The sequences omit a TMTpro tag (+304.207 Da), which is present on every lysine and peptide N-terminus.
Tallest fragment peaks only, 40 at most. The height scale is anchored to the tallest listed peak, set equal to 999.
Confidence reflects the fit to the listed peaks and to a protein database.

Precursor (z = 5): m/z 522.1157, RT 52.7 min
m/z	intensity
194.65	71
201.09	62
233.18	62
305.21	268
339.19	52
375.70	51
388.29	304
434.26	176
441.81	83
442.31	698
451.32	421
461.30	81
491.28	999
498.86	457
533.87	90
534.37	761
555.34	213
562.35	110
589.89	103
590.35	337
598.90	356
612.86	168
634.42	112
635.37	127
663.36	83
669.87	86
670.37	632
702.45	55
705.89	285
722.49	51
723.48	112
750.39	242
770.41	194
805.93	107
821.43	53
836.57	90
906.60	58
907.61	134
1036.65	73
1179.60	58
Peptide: EGVSKDDAEALKK
Assignment confidence: 99%
Alternatives: -
Modifications: only the fixed ones; Molecular formula: C90[13C]28H200N20[15N]8O35; Error: -0.5 ppm; Share of listed intensity explained: 82%; Neutral mass: 2605.542 Da; Stretches of unproven order: S4-K5
Annotated peaks: 451.32 y1 +K, 442.31 y2^2 +K, 498.86 y3^2 +L, 534.37 y4^2 +A, 598.90 y5^2 +E, 634.42 y6^2 +A, 434.26 b1 +E, 491.28 b2 +G, 590.35 b3 +V, 555.34 b5^2 +SK, 612.86 b6^2 +D, 670.37 b7^2 +D, 705.89 b8^2 +A, 770.41 b9^2 +E, 805.93 b10^2 +A, 589.89 y5-H2O^2, 562.35 a3, 201.09 internal-AE, 635.37 internal-SKD, 663.36 internal-KDD, 750.39 internal-SKDD, 305.21 tag ion

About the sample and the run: The protease used was trypsin. The mass spectrometer was Orbitrap Fusion Lumos.